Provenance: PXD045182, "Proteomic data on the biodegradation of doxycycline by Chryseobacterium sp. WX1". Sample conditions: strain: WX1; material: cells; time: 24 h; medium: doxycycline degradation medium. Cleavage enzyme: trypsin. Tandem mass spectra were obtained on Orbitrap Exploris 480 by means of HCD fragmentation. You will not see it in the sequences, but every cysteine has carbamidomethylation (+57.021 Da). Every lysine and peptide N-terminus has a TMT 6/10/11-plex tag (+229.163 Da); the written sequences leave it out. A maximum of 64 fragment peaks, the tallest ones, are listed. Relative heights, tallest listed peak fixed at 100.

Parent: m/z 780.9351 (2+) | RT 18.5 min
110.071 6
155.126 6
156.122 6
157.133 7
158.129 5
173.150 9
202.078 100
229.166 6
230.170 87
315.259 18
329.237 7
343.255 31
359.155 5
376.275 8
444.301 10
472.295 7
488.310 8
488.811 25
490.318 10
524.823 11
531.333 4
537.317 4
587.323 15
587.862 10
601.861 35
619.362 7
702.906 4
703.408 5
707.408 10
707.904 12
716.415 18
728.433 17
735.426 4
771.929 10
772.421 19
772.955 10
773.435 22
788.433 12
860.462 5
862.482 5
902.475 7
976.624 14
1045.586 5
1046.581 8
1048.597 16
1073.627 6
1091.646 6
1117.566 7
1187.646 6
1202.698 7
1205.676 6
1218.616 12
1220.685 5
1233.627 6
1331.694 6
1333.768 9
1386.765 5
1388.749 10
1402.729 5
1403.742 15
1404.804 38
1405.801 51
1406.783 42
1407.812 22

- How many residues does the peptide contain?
  Residue count: 10.

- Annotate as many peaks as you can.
    359.155 y3
  716.415 y4
  773.435 y5
  902.475 y6
  1117.566 y8
  1218.616 y9
  343.255 b1
  444.301 b2
  531.333 b3
  788.433 b5
  601.861 b7(2+)
  707.408 b9(2+)
  315.259 a1
  771.929 precursor-18(2+)
  772.421 precursor-17(2+)
  230.170 whole tag
  707.904 b9(2+) isotope

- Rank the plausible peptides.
  #1 ITSQEGKPNE 0.99

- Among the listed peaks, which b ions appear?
  b1, b2, b3, b5, b7 and b9.

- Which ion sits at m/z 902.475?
  mz=902.475; ion=y6; description=the last 6 residues (EGKPNE), charge 1+